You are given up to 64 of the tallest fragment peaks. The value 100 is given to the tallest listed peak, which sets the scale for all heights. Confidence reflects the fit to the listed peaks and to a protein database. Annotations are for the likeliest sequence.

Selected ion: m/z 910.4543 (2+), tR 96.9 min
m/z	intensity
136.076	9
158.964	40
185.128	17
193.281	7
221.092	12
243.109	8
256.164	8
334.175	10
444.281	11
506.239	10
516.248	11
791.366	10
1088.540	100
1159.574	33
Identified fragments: y4 506.239 | y7 +DAV 791.366 | y10 +PSI 1088.540 | y11 +A 1159.574 | b2 +LA 185.128 | b3 +A 256.164 | b5-NH3 516.248 | internal NQ 243.109 | Y immonium 136.076
Best hit: LAAYNQAPSIDAVNNMK
P(correct): 0.90
Calculated monoisotopic mass: 1818.8934 Da
Cleavages seen: 6 of 16
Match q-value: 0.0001
Protein's organism: Saccharomyces cerevisiae
Neutral mass: 1818.894 Da

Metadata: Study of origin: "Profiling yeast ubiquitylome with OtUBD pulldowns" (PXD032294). Origin (species): Saccharomyces cerevisiae. Sample conditions: material: whole cell lysate, affinity pulldown eluate; medium: YPD; time: mid-exponential phase. Digestion: trypsin. The instrument in this experiment was Q Exactive.